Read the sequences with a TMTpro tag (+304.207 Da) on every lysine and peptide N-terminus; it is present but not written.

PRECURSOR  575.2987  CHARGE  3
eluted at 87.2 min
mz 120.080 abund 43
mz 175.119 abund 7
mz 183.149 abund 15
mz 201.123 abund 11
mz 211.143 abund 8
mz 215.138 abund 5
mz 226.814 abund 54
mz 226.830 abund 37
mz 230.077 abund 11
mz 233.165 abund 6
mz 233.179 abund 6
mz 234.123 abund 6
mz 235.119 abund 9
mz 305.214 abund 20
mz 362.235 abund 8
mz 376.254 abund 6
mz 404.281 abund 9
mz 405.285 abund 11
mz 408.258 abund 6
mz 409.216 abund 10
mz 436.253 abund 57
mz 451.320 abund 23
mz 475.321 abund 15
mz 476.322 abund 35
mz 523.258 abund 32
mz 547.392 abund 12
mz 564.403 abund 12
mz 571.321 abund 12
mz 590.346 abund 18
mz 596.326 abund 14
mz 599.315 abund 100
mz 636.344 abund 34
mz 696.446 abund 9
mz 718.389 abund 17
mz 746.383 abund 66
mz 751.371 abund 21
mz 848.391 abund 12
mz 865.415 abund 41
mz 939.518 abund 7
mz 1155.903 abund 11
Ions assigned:
175.119  y1 +R
409.216  y3 +FS
523.258  y4 +N
636.344  y5 +L
751.371  y6 +D
865.415  y7 +N
436.253  b1 +M
599.315  b2 +Y
746.383  b3 +F
848.391  y7-NH3
408.258  a1
571.321  a2
718.389  a3
230.077  ND internal
120.080  F immonium
305.214  tag ion
Peptide matches: {"MYFLNDLNFSR": "99%"}
Molecular formula: C73[13C]7H119N17[15N]2O21S
Mass error: +1.1 ppm
Matched intensity: 58%
Backbone bonds with an ion: 9 of 10
Order taken from the database: F9-S10

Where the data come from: Protein digestion was performed with trypsin. The instrument was Orbitrap Fusion Lumos.